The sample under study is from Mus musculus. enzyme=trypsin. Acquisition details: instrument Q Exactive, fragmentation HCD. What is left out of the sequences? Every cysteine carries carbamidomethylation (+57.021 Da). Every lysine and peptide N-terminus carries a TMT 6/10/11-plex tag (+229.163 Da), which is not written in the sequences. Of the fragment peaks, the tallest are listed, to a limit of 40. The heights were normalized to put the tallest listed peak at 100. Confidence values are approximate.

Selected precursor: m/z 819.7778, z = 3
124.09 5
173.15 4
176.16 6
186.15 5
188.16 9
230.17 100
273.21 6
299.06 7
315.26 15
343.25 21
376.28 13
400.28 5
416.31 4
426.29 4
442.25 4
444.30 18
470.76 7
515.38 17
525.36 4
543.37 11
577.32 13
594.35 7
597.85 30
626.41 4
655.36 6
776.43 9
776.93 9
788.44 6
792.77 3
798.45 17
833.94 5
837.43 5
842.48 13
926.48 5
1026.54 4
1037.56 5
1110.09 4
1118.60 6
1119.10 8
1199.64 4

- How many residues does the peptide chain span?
  14 residues.

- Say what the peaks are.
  {"376.28": "y1", "594.35": "y2", "837.43": "y4", "597.85": "y5^2", "655.36": "y6^2", "776.43": "y8^2", "833.94": "y9^2", "343.25": "b1", "444.30": "b2", "543.37": "b3", "577.32": "y2-NH3", "426.29": "b2-H2O", "525.36": "b3-H2O", "626.41": "b4-CH4SO", "842.48": "b6-CH4SO", "1199.64": "b9-CH4SO", "315.26": "a1", "416.31": "a2", "515.38": "a3", "798.45": "p-CH4SO^3", "230.17": "whole tag", "776.93": "y8^2 iso1"}

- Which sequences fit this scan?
  LTVM(ox)TDLEDKNEW(diox)K
Confidence in the match: 0.90

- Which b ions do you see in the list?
  b1, b2 and b3.